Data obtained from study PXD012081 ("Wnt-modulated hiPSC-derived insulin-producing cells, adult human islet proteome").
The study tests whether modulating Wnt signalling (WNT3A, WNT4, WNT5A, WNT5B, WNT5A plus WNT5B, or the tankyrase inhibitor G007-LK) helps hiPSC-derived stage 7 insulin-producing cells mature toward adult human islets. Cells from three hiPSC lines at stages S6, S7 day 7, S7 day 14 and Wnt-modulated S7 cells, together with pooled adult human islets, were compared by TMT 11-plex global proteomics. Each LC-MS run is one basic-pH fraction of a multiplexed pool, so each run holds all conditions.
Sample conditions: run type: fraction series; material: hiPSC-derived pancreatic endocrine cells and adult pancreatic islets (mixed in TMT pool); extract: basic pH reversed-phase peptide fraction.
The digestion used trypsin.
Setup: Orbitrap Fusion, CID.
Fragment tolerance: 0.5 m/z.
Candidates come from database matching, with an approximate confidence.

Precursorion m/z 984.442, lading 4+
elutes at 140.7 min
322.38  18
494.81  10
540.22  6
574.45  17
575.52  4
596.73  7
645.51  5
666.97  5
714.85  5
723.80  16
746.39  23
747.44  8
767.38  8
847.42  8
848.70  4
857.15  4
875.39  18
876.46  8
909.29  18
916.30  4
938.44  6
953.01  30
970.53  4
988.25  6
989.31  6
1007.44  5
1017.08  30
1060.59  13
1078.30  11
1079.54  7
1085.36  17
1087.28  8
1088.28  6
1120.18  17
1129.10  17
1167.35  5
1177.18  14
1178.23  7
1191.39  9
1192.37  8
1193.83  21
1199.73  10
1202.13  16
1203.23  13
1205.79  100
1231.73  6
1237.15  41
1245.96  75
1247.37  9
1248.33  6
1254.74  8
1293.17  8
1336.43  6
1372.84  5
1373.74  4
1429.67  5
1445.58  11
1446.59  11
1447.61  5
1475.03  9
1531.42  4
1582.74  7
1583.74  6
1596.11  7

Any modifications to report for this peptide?
Yes, this peptide carries a TMT 6/10/11-plex tag on the N-terminus, carbamidomethylation on C8, carbamidomethylation on C11, carbamidomethylation on C13 and carbamidomethylation on C25.

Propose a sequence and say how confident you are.
(tmt)-VTGSASDC(cam)ALC(cam)AC(cam)PHSPPASFSPTC(cam)VLEGDHDFR [secure]

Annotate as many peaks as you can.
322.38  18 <y2>
494.81  10 <y8++>
540.22  6 <none>
574.45  17 <b4 or y4>
575.52  4 <none>
596.73  7 <none>
645.51  5 <b5>
666.97  5 <none>
714.85  5 <none>
723.80  16 <none>
746.39  23 <y6>
747.44  8 <y6 13C>
767.38  8 <none>
847.42  8 <b7>
848.70  4 <none>
857.15  4 <none>
875.39  18 <y7>
876.46  8 <y7 13C>
909.29  18 <b15++>
916.30  4 <none>
938.44  6 <none>
953.01  30 <none>
970.53  4 <y8-H2O>
988.25  6 <none>
989.31  6 <none>
1007.44  5 <b8>
1017.08  30 <none>
1060.59  13 <none>
1078.30  11 <b9>
1079.54  7 <none>
1085.36  17 <b19++>
1087.28  8 <none>
1088.28  6 <none>
1120.18  17 <none>
1129.10  17 <none>
1167.35  5 <none>
1177.18  14 <y21++>
1178.23  7 <none>
1191.39  9 <b10>
1192.37  8 <b10 13C>
1193.83  21 <none>
1199.73  10 <none>
1202.13  16 <b21++>
1203.23  13 <none>
1205.79  100 <none>
1231.73  6 <none>
1237.15  41 <none>
1245.96  75 <b22++>
1247.37  9 <y10>
1248.33  6 <y10 13C>
1254.74  8 <none>
1293.17  8 <none>
1336.43  6 <none>
1372.84  5 <y24++>
1373.74  4 <none>
1429.67  5 <none>
1445.58  11 <y12>
1446.59  11 <y12 13C>
1447.61  5 <none>
1475.03  9 <none>
1531.42  4 <none>
1582.74  7 <b13>
1583.74  6 <b13 13C>
1596.11  7 <none>

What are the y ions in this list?
y2, y6, y7, y8, y10, y12, y21 and y24.